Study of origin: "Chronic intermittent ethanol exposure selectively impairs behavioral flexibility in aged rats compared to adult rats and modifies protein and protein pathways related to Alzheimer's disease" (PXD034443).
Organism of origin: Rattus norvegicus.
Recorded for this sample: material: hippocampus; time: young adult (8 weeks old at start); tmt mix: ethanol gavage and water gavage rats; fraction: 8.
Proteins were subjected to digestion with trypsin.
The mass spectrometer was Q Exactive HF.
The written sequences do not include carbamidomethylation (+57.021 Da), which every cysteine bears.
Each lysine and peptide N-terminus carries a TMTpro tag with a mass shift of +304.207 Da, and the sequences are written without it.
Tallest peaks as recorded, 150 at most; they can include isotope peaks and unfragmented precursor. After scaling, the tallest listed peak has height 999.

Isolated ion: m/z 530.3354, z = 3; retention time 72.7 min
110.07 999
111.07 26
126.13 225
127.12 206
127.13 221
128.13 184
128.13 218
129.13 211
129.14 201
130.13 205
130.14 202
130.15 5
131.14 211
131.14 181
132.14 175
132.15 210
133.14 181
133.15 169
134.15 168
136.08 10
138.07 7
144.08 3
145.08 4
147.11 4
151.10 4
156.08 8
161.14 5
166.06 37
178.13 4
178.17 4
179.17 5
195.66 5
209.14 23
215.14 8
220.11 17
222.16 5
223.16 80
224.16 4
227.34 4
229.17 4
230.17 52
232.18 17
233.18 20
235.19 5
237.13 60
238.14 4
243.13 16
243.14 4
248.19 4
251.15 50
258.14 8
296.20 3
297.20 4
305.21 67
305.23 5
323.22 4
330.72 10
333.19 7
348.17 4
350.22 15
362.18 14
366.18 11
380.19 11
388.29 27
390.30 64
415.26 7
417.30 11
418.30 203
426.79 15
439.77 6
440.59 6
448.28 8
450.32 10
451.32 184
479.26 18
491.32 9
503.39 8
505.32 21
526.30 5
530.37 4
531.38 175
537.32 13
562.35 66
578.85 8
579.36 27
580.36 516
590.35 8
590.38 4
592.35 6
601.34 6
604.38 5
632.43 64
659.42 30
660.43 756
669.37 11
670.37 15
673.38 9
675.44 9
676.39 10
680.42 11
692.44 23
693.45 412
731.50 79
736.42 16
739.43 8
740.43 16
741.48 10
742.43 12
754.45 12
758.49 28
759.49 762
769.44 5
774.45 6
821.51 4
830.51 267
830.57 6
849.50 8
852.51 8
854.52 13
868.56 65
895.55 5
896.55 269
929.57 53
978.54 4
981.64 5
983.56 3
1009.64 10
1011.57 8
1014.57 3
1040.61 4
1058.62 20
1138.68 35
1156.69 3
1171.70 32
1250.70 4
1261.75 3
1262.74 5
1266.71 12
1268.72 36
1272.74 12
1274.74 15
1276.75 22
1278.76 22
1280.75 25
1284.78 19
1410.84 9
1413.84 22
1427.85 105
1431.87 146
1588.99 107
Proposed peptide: IIEVHIEK (very high, 99%)
PTMs: only the fixed ones | Elemental formula: C61[13C]14H127N13[15N]4O19 | Theoretical neutral mass: 1587.9845 Da | Mass error: -0.1 ppm | Source protein: Ankyrin-3 (Ank3, O70511) | Residues: 2320-2327 | Measured neutral mass: 1587.984 Da
Marked peaks:
| m/z | ion |
|---|---|
| 451.32 | y(1) |
| 580.36 | y(2) |
| 693.45 | y(3) |
| 830.51 | y(4) |
| 929.57 | y(5) |
| 1058.62 | y(6) |
| 1171.70 | y(7) |
| 418.30 | b(1) |
| 660.43 | b(3) |
| 759.49 | b(4) |
| 896.55 | b(5) |
| 1009.64 | b(6) |
| 505.32 | b(6)^2 |
| 1138.68 | b(7) |
| 562.35 | y(2)-18 |
| 675.44 | y(3)-18 |
| 1040.61 | y(6)-18 |
| 741.48 | b(4)-18 |
| 439.77 | b(5)-18^2 |
| 390.30 | a(1) |
| 503.39 | a(2) |
| 632.43 | a(3) |
| 731.50 | a(4) |
| 868.56 | a(5) |
| 981.64 | a(6) |
| 1588.99 | precursor |
| 209.14 | internal VH-28 |
| 215.14 | internal IE-28 |
| 223.16 | internal HI-28 |
| 237.13 | internal VH |
| 243.13 | internal IE |
| 251.15 | internal HI |
| 348.17 | internal EVH-18 |
| 350.22 | internal VHI |
| 362.18 | internal HIE-18 |
| 366.18 | internal EVH |
| 380.19 | internal HIE |
| 479.26 | internal IEVH |
| 110.07 | Imm-H |
| 305.21 | whole tag |
| 126.13 | reporter |
| 127.12 | reporter |
| 127.13 | reporter |
| 128.13 | reporter |
| 128.13 | reporter |
| 129.13 | reporter |
| 129.14 | reporter |
| 130.13 | reporter |
| 130.14 | reporter |
| 130.15 | reporter |
| 131.14 | reporter |
| 131.14 | reporter |
| 132.14 | reporter |
| 132.15 | reporter |
| 133.14 | reporter |
| 133.15 | reporter |
| 134.15 | reporter |
| 111.07 | Imm-H+i |
| 224.16 | internal HI-28+i |
| 238.14 | internal VH+i |